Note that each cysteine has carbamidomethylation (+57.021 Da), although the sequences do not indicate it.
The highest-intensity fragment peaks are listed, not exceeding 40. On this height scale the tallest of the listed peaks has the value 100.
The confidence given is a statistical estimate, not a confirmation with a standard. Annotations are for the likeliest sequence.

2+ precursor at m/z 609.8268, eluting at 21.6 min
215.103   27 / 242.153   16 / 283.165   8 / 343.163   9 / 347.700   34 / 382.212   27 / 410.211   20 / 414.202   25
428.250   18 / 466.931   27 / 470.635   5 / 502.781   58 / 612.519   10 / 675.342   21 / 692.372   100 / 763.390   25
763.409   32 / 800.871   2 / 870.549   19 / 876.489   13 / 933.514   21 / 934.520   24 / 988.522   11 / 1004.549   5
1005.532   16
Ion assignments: b2 = 215.10 | b4 = 343.16 | y6 2+ = 382.21 | y9 2+ = 502.78 | y5-NH3 = 675.34 | y5 = 692.37 | y6 = 763.41 | y7 = 876.49 | y8 = 933.51 | y8 isotope = 934.52 | y9 = 1004.55
Possible peptides:
#1 DVAGLAPYEKR (very strong, 99%)
Modified residues: none | Molecular formula: C54H87N15O17 | Precursor error: -1.1 ppm | Share of listed intensity explained: 59% | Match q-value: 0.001 | Protein: 60S ribosomal protein L36 (CHLRE_12g484050v5, A8JHU2) | Neutral mass: 1217.639 Da

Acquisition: Protease used: trypsin. The instrument in this experiment was Q Exactive.